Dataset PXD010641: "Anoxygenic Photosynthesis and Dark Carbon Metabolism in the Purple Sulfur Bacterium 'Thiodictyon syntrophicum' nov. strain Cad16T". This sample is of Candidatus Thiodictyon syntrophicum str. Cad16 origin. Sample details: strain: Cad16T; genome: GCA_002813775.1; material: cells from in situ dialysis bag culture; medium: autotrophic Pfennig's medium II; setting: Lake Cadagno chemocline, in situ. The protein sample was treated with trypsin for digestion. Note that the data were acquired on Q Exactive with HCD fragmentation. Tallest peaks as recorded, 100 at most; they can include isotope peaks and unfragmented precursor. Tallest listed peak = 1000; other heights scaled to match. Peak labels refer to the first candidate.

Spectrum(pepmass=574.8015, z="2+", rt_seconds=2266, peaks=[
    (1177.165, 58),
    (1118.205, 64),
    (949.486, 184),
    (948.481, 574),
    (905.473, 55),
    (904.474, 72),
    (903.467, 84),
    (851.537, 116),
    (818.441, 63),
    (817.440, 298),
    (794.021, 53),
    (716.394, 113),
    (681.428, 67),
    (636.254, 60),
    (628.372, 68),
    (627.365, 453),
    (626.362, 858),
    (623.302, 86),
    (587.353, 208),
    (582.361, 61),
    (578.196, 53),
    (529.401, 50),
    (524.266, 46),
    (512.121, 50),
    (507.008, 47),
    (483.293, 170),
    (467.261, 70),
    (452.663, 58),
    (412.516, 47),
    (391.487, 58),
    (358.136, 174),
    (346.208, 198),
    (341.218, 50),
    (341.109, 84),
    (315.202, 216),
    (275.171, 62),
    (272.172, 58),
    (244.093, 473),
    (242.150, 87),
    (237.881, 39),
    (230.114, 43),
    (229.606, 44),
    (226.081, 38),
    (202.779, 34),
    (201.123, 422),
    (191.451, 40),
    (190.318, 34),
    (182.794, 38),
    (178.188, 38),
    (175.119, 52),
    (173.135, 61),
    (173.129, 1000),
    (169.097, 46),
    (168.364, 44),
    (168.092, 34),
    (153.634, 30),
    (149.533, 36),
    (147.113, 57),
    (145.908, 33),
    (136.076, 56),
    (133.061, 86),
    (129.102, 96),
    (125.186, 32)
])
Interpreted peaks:
- a2, 173.13
- y9, 948.48
- b2, 201.12
- y8, 817.44
- y6, 587.35
- y4, 346.21
- y9 13C, 949.49
- y7, 716.39
- y1-18, 129.10
- int LQ, 242.15
- y8 13C, 818.44
- y3, 275.17
- y1, 147.11
Putative peptide: TVMTELQAGAK, 0.99
Formula: C48H85N13O17S
Error: -2.0 ppm
Share of listed intensity explained: 42%
Bonds covered: 7 of 10
From protein: Large ribosomal subunit protein uL29 (rpmC, A0A2K8UDJ5)
Location: 55-65
Taxon: Candidatus Thiodictyon
Neutral mass: 1147.588 Da
Order not shown by the fragments: T1-V2, L6-Q7, G9-A10